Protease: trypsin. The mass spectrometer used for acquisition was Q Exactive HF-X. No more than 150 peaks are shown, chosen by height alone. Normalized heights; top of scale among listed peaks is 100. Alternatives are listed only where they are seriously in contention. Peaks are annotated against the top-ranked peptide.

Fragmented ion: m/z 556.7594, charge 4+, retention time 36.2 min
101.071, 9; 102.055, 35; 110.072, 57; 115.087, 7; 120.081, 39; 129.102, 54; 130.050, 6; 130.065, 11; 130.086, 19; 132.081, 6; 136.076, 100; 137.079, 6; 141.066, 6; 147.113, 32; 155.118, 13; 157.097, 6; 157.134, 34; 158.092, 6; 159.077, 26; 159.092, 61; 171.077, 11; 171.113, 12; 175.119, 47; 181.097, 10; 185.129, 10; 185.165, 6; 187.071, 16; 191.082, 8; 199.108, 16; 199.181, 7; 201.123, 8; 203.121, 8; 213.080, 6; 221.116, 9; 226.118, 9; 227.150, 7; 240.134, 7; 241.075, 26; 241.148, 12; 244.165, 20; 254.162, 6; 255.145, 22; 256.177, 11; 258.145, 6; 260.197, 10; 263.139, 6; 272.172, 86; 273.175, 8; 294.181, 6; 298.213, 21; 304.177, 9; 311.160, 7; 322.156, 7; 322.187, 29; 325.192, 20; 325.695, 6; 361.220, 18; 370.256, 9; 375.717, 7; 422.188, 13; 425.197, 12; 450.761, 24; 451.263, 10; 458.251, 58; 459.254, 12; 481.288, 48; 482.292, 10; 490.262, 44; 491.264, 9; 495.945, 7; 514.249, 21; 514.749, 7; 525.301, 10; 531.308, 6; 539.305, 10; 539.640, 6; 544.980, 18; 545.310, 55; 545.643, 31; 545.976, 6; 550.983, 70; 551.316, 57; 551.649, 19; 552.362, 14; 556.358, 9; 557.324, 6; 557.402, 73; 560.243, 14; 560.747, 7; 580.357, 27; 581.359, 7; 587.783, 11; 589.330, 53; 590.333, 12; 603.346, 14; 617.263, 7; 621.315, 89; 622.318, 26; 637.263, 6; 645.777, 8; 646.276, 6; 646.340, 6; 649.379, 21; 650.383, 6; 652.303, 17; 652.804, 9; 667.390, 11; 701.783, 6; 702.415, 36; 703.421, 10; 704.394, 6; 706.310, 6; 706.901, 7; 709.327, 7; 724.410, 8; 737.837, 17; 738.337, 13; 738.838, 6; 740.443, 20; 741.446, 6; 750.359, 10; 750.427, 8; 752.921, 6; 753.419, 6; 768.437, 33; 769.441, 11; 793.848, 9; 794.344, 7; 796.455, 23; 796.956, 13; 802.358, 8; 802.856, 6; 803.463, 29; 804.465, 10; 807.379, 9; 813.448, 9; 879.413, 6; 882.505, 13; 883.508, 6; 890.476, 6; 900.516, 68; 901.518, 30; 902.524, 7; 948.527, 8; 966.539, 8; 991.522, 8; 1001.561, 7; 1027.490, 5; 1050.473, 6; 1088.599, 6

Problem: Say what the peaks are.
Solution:
y1 175.119
y2 272.172
y3 458.251
y4 621.315
y4++ 311.160
y5 750.359
y6 807.379
y8 1050.473
b2 185.129
b3 322.187
b4 425.197
b9 1027.490
b9++ 514.249
b10++ 587.783
b11++ 652.303
b12++ 709.327
b13++ 737.837
b14++ 802.358
y1-NH3 158.092
y2-H2O 254.162
y2-NH3 255.145
y3-NH3++ 221.116
b3-H2O 304.177
b14-NH3++ 793.848
a2 157.134
Imm-E 102.055
Imm-H 110.072
Imm-F 120.081
Imm-Y 136.076
Imm-W 159.092
Imm-Y isotope 137.079
y2 isotope 273.175
y3 isotope 459.254
b9++ isotope 514.749
y4 isotope 622.318
b11++ isotope 652.804
b13++ isotope 738.337
b13++ 2nd isotope 738.838
b14-NH3++ isotope 794.344
b14++ isotope 802.856

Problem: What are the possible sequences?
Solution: AIHCPRPHDFENGEYWPR
Probability correct: 0.99

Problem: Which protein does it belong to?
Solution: Complement factor B (CFB, P00751, Homo sapiens), residues 100 to 117.